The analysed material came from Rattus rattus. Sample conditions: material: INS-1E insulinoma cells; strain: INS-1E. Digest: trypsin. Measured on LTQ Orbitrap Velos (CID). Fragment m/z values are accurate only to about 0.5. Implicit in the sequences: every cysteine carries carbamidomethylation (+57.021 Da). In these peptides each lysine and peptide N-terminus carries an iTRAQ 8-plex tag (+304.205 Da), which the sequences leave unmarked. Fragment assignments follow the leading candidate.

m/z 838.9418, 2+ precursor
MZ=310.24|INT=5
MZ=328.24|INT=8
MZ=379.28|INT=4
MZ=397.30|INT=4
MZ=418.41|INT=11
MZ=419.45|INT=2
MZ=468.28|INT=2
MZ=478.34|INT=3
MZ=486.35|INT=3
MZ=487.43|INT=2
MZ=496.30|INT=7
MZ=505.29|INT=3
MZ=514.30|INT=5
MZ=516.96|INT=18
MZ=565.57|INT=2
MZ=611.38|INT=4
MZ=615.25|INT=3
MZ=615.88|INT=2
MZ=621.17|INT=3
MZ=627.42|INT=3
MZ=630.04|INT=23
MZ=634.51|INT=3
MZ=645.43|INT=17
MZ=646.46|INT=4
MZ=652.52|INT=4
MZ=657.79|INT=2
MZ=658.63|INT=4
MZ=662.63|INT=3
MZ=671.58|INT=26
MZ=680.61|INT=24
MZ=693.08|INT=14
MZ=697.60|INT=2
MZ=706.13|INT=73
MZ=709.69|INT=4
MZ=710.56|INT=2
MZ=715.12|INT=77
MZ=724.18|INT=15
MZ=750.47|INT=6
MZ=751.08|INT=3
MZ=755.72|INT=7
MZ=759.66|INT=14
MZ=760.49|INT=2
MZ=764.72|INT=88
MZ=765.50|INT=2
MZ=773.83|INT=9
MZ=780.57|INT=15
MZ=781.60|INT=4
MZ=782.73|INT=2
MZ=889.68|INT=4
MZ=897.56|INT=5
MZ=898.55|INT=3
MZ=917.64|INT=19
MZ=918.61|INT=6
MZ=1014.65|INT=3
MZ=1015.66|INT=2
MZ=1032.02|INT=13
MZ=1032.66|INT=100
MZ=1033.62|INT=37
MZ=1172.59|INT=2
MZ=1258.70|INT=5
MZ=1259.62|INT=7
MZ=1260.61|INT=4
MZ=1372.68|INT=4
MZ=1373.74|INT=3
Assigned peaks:
mz,ion
418.41,b1
516.96,b6^2
627.42,y6-18
630.04,b8^2
634.51,b3-18
645.43,y6
646.46,y6 13C
652.52,b3
671.58,b9-18^2
680.61,b9^2
715.12,b10-18^2
724.18,b10^2
764.72,b11-18^2
773.83,b11^2
780.57,b4
781.60,b4 13C
889.68,a5
897.56,y8
898.55,y8 13C
917.64,b5
918.61,b5 13C
1014.65,b6-18
1032.66,b6
1033.62,b6 13C
1172.59,y10
1258.70,b8
1259.62,y11
1260.61,y11 13C
Ranked matches:
  LSFQHDPETSVL - secure
Chemical formula: C68[13C]7H117N18[15N]O24
Calculated mass: 1675.8724 Da
Intensity explained: 70%
Bond coverage: 10 of 11
Neutral mass: 1675.869 Da